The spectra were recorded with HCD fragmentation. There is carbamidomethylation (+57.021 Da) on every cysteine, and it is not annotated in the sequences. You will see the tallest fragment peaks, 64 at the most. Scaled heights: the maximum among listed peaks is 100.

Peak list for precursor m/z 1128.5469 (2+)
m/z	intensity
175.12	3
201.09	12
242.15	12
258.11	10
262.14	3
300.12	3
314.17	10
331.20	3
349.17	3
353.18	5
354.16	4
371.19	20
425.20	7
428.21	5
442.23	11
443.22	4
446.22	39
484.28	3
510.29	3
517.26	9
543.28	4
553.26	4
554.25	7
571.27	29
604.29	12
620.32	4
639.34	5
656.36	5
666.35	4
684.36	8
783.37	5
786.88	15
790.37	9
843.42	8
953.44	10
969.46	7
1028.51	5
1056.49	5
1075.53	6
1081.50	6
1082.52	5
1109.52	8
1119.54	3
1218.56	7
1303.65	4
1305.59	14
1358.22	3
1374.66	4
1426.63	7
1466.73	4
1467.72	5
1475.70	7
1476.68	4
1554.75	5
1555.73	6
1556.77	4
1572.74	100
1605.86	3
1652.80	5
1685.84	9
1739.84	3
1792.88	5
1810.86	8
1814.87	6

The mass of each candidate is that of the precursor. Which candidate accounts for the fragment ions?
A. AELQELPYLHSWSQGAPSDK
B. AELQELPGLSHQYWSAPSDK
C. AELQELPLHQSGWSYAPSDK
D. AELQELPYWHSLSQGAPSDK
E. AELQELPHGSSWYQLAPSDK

Option B, AELQELPGLSHQYWSAPSDK. The counts of b and y ions that match are 20 for A, 27 for B, 20 for C, 20 for D and 18 for E.

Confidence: 99%
Fragment matches:
201.09  b2
242.15  int. LQ
258.11  int. QE
262.14  y2
300.12  int. PSD
314.17  b3
349.17  y3
353.18  int. ELQ-H2O
371.19  int. ELQ
425.20  b4-NH3
428.21  y4-H2O
442.23  b4
446.22  y4
484.28  int. LQEL
517.26  y5
543.28  a5
553.26  b5-H2O
554.25  b5-NH3
571.27  b5
604.29  y6
620.32  int. PGLSHQ
656.36  a6
666.35  b6-H2O
684.36  b6
786.88  y14^2
790.37  y7
843.42  y15^2
953.44  y8
1028.51  y18^2
1081.50  y9
1119.54  prec-H2O^2
1218.56  y10
1303.65  b12
1305.59  y11
1466.73  b13
1475.70  y13
1554.75  y14-H2O
1555.73  y14-NH3
1572.74  y14
1652.80  b14
1685.84  y15
1739.84  b15
1792.88  b16-H2O
1810.86  b16
1814.87  y16